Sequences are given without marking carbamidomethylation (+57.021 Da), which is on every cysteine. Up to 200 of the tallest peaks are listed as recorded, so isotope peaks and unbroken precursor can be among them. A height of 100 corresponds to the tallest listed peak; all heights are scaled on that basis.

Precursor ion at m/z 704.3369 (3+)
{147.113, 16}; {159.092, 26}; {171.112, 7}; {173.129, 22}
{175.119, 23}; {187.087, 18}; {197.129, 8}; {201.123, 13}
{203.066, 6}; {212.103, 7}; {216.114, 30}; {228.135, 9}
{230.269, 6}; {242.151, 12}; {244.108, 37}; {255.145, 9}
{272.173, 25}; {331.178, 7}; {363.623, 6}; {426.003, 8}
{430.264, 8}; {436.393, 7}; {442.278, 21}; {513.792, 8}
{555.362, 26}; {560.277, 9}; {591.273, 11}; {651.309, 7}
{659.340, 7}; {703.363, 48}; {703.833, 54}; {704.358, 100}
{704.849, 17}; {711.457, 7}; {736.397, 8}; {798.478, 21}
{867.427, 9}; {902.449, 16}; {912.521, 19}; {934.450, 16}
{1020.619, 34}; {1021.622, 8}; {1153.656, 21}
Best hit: GWADDEM[Oxidation]HQLNSGVIGLPR (prob. 0.98)
PTMs: oxidation on M7
Elemental formula: C90H139N27O30S
Calculated mass: 2109.9902 Da
Precursor error: -0.6 ppm
Backbone bonds with an ion: 9 of 18
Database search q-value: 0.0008
Order not shown by the fragments: G1-W2, A3-H8, Q9-L10, G13-V14, G16-L17
Ion assignments: y1 at 175.12, y2 at 272.17, y4 at 442.28, y5 at 555.36, y7 at 711.46, y8 at 798.48, y9 at 912.52, y11 at 1153.66, y17++ at 934.45, b2 at 244.11, y2-NH3 at 255.15, y17-CH4SO++ at 902.45, a2 at 216.11, internal-IG at 171.11, internal-LN at 228.14, internal-QL at 242.15, Imm-W at 159.09

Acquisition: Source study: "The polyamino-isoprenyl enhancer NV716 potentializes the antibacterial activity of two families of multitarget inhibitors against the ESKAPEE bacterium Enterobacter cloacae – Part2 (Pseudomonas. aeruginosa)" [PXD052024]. This one is from Pseudomonas aeruginosa BWHPSA046. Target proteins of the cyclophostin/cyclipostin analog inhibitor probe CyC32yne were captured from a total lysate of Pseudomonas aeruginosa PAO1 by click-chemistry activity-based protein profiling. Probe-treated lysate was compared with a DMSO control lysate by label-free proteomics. Experimental condition: strain: PAO1; material: total cell lysate; extract: streptavidin enrichment of desthiobiotin-clicked proteins. The protease used was trypsin. Mass spectrometer used: Q Exactive Plus. Fragment peaks have been charge-reduced to 1+ wherever their charge could be determined.